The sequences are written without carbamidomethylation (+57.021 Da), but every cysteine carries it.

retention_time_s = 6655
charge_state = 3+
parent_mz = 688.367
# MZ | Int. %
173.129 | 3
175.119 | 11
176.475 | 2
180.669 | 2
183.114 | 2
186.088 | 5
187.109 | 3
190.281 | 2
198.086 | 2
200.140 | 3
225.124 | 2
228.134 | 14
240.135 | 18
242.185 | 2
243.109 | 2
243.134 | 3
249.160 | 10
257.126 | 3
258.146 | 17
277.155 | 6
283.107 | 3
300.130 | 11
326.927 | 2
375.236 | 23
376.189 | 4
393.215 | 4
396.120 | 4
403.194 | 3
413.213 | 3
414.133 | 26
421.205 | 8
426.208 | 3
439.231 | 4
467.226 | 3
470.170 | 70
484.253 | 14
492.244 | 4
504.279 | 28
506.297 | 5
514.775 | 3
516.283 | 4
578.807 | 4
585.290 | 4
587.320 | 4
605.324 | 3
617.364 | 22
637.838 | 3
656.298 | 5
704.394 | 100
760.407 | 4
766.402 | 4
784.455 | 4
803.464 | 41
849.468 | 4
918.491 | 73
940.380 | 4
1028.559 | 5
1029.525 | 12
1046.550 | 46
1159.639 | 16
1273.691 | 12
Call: GSIYLAGQNLQDVSLESLR
Posterior probability: 0.99
Modified residues: none
Calculated monoisotopic mass: 2062.0695 Da
Source protein: Iron-sulfur clusters transporter ABCB7, mitochondrial (Abcb7, Q61102)
Species: Mus musculus
Annotation: y1 = 175.119; int GQ = 186.088; int VS = 187.109; int NL-CO = 200.140; int LE-H2O = 225.124; int NL = 228.134; b3-H2O = 240.135; int QN = 243.109; int LE = 243.134; int IY-CO = 249.160; int AGQ = 257.126; b3 = 258.146; int IY = 277.155; int GQN = 300.130; y3 = 375.236; a4 = 393.215; int GQNL = 413.213; b4 = 421.205; int QNLQ = 484.253; y4 = 504.279; y9-H2O++ = 514.775; b5-H2O = 516.283; b6-H2O = 587.320; y5 = 617.364; y6 = 704.394; y7 = 803.464; y8 = 918.491; y9-NH3 = 1029.525; y9 = 1046.550; y10 = 1159.639

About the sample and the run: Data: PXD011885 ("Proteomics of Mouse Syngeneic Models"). Sample origin: Mus musculus. Sample details: strain: F9; tumor type: teratocarcinoma; extract: membrane-enriched fraction. The digestion used trypsin. Recorded with HCD fragmentation (instrument: Q Exactive).